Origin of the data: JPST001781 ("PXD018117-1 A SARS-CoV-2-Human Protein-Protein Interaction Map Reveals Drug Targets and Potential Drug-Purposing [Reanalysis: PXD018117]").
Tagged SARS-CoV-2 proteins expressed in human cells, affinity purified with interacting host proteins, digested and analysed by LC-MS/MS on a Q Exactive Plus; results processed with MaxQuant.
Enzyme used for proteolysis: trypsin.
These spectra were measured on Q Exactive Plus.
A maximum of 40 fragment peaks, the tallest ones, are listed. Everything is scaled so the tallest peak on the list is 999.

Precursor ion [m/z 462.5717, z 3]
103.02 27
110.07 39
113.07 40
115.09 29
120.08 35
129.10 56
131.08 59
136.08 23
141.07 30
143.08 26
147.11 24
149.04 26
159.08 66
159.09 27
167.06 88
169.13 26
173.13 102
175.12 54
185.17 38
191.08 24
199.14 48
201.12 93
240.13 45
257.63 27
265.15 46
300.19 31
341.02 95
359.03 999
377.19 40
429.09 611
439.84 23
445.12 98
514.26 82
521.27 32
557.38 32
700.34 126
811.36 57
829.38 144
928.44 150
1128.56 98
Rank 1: GTVSLVEWHMAR
Conf.: 99%
Mods: none
Calculated monoisotopic mass: 1384.6922 Da
Cleavages seen: 9 of 11
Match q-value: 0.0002
Neutral mass: 1384.693 Da
Stretches of unproven order: G1-T2, M10-A11
Labelled peaks:
103.02 27 ?
110.07 39 imm(H)
113.07 40 ?
115.09 29 ?
120.08 35 ?
129.10 56 ?
131.08 59 a2
136.08 23 ?
141.07 30 b2-18
143.08 26 ?
147.11 24 ?
149.04 26 ?
159.08 66 b2
159.09 27 imm(W)
167.06 88 ?
169.13 26 ?
173.13 102 ?
175.12 54 y1
185.17 38 ?
191.08 24 ?
199.14 48 ?
201.12 93 ?
240.13 45 b3-18
257.63 27 y4^2
265.15 46 ?
300.19 31 int. VSL
341.02 95 ?
359.03 999 ?
377.19 40 y3
429.09 611 ?
439.84 23 ?
445.12 98 ?
514.26 82 y4
521.27 32 y8^2
557.38 32 ?
700.34 126 y5
811.36 57 y6-18
829.38 144 y6
928.44 150 y7
1128.56 98 y9